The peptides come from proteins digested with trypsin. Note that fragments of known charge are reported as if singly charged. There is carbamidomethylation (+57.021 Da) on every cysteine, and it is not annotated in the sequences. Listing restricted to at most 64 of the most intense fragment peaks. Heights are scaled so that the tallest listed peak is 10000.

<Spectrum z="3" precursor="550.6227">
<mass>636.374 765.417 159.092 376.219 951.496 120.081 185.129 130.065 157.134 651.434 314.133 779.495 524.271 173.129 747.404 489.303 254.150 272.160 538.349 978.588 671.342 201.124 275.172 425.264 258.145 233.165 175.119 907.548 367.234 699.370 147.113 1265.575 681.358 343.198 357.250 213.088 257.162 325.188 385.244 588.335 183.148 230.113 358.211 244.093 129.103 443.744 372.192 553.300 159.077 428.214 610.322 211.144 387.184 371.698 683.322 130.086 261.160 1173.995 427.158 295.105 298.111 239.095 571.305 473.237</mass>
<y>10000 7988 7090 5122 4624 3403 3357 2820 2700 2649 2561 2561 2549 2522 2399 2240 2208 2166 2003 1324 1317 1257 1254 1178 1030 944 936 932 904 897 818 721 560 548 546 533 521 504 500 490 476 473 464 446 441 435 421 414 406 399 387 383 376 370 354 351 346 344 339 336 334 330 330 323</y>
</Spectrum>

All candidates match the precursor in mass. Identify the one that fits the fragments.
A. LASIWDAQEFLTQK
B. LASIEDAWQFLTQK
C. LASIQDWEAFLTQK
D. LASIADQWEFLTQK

D fits best. Ion matches (b and y): 9 for A, 8 for B, 8 for C and 12 for D.

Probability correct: 0.99
Assignments:
Imm-F 120.081
y1-H2O 129.103
y1-NH3 130.086
y1 147.113
a2 157.134
internal AS 159.077
Imm-W 159.092
internal SI-CO 173.129
b2 185.129
internal SI 201.124
internal TQ 230.113
internal FL-CO 233.165
internal DQ 244.093
b3-H2O 254.150
y2-H2O 257.162
y2-NH3 258.145
internal FL 261.160
b3 272.160
y2 275.172
internal LTQ-H2O 325.188
internal LTQ 343.198
a4 357.250
y3-H2O 358.211
b4-H2O 367.234
y3 376.219
b4 385.244
internal IADQ 428.214
y4 489.303
b6-H2O 553.300
b6 571.305
y5 636.374
b7-H2O 681.358
b7 699.370
y6-H2O 747.404
y6 765.417
y7 951.496